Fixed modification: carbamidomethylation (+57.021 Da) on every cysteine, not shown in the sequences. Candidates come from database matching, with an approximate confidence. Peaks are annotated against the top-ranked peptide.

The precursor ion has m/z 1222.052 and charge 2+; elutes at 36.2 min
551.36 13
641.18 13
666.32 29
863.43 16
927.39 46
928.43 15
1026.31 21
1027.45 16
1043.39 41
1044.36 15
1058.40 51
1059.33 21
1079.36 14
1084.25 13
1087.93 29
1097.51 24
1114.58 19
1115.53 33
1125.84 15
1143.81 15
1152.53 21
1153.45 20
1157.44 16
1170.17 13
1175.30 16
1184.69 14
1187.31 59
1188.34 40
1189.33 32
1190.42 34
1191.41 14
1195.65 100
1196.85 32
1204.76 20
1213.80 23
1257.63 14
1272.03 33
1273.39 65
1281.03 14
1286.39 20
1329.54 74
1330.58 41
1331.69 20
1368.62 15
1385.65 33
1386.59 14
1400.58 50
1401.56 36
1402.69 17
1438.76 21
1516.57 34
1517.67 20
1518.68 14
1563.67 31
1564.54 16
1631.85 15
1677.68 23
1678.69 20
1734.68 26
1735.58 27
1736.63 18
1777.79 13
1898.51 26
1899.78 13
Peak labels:
y5+: 551.36
y6+: 666.32
y8+: 927.39
y9+: 1058.40
y10+: 1157.44
y12+: 1329.54
y13+: 1400.58
y14+: 1563.67
y15+: 1677.68
y16+: 1734.68
y19++: 1087.93
b9+: 1043.39
b10+: 1114.58
b13+: 1385.65
b14+: 1516.57
b16+: 1777.79
y21-H2O++: 1184.69
b8-NH3+: 863.43
b10-NH3+: 1097.51
b13-NH3+: 1368.62
y8+ M+1: 928.43
b9+ M+1: 1044.36
y9+ M+1: 1059.33
y12+ M+1: 1330.58
b13+ M+1: 1386.59
y13+ M+1: 1401.56
b14+ M+1: 1517.67
y14+ M+1: 1564.54
y15+ M+1: 1678.69
y16+ M+1: 1735.58
Assignment: GVIYLYGNYAGDVMNFDM(ox)GAEK
ID confidence: confident, 99%
PTMs: oxidation on M18; Chemical formula: C109H159N25O35S2; Theoretical neutral mass: 2442.0872 Da; Intensity explained: 49%; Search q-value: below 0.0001

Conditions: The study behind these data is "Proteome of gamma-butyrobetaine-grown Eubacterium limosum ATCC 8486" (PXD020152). Sample origin: Eubacterium limosum. Sample details: strain: ATCC 8486; genome: CP019962.1; material: cells; treatment: gamma-butyrobetaine as growth substrate; dose: 50 mM; medium: defined anaerobic low salt medium. Proteins were subjected to digestion with trypsin. Analysis was carried out on Orbitrap Fusion. Fragments were measured at unit resolution, so match them within 0.5 m/z.